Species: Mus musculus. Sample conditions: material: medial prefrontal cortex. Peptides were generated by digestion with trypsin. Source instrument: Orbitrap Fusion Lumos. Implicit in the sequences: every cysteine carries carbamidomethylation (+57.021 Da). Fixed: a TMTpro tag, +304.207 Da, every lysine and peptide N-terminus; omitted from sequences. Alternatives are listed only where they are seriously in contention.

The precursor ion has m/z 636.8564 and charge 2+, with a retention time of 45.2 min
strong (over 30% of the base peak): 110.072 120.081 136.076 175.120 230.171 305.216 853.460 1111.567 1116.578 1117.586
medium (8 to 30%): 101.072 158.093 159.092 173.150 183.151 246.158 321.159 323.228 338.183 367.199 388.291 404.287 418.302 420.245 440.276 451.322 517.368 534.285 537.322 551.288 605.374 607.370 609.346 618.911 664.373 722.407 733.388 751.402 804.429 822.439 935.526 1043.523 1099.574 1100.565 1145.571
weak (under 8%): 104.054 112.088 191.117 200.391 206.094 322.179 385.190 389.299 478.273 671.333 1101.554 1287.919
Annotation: 175.120 y(1), 338.183 y(2), 609.346 y(5), 722.407 y(6), 853.460 y(7), 420.245 b(1), 551.288 b(2), 664.373 b(3), 751.402 b(4), 822.439 b(5), 935.526 b(6), 158.093 y(1)-NH3, 321.159 y(2)-NH3, 733.388 b(4)-H2O, 804.429 b(5)-H2O, 104.054 Imm-M, 112.088 Imm-R-NH3, 136.076 Imm-Y, 305.216 whole tag
Candidates:
  DMLSALYR (99%)
Mods: only the fixed ones | Elemental formula: C50[13C]7H94N12[15N]2O16S | Monoisotopic mass: 1271.6868 Da | Precursor error: +8.9 ppm | Matched intensity: 36% | Bonds covered: 7 of 7 | Order taken from the database: none